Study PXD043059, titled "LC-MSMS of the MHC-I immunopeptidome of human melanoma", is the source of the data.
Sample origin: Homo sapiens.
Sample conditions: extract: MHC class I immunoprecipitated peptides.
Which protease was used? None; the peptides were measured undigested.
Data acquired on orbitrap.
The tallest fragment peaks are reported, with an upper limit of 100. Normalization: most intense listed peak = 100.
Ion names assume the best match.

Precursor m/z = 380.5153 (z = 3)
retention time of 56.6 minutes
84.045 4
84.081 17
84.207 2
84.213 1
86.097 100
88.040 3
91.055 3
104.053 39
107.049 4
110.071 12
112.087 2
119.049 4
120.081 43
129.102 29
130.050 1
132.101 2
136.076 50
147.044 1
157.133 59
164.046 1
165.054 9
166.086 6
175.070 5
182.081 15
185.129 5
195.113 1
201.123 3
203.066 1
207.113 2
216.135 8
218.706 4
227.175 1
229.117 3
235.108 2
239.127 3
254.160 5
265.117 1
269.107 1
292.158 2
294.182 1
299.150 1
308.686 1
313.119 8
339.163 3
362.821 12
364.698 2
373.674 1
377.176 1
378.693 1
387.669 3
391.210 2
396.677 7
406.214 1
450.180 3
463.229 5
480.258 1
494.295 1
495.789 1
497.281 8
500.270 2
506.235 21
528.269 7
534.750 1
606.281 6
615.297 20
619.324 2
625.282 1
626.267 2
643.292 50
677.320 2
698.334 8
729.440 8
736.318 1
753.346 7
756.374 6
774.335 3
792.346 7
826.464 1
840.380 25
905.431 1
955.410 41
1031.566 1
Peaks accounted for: 182.081 [y1] | 313.119 [y2] | 450.180 [y3] | 606.281 [y4] | 753.346 [y5] | 377.176 [y5++] | 840.380 [y6] | 955.410 [y7] | 534.750 [y8++] | 185.129 [b2] | 736.318 [y5-NH3] | 157.133 [a2] | 175.070 [internal-DS-CO] | 201.123 [internal-ID-CO] | 203.066 [internal-DS] | 207.113 [internal-SF-CO] | 229.117 [internal-ID] | 235.108 [internal-SF] | 269.107 [internal-HM] | 391.210 [internal-SFR] | 506.235 [internal-DSFR] | 528.269 [internal-SFRH] | 86.097 [immonium L/I] | 88.040 [immonium D] | 104.053 [immonium M] | 110.071 [immonium H] | 112.087 [immonium R-NH3] | 120.081 [immonium F] | 136.076 [immonium Y]
Ranked matches:
- AIDSFRHMY | 0.99
Mods: none | Chemical formula: C51H74N14O14S | Theoretical neutral mass: 1138.5230 Da | Error: +1.0 ppm | Bond coverage: 8 of 8 | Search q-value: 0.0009 | Protein: Endoplasmic reticulum resident protein 44 (ERP44, Q9BS26) | Species: Homo sapiens | Neutral mass: 1138.524 Da | Residues whose order the peaks leave open: none